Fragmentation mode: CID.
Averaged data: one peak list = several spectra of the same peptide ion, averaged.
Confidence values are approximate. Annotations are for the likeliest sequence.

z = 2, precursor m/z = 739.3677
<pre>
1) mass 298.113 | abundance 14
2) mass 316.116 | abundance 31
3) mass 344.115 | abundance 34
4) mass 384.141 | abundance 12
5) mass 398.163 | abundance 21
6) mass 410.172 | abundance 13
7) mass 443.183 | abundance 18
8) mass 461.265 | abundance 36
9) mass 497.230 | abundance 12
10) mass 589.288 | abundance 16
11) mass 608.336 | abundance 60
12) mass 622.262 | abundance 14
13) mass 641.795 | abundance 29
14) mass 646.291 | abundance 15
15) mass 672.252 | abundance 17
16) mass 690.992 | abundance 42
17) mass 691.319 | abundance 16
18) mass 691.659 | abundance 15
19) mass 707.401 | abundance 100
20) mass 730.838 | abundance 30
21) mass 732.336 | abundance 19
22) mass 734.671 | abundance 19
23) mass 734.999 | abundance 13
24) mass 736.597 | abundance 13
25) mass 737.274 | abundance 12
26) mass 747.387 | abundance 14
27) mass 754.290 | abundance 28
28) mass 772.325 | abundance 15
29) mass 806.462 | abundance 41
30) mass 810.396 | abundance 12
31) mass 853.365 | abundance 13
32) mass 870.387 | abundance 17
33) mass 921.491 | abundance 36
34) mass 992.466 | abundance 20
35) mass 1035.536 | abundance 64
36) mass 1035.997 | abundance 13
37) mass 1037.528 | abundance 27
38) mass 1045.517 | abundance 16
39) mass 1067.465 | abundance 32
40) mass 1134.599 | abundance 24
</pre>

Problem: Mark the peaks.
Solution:
- 316.116: a(4)
- 344.115: b(4)
- 443.183: b(5)
- 461.265: y(4)
- 608.336: y(5)
- 672.252: b(7)
- 707.401: y(6)
- 730.838: precursor-NH3++
- 754.290: b(8)-NH3
- 806.462: y(7)
- 853.365: b(9)-NH3
- 870.387: b(9)
- 921.491: y(8)
- 1035.536: y(9)
- 1134.599: y(10)

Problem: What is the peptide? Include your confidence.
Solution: DGGNVNDVVFSNIK (0.99)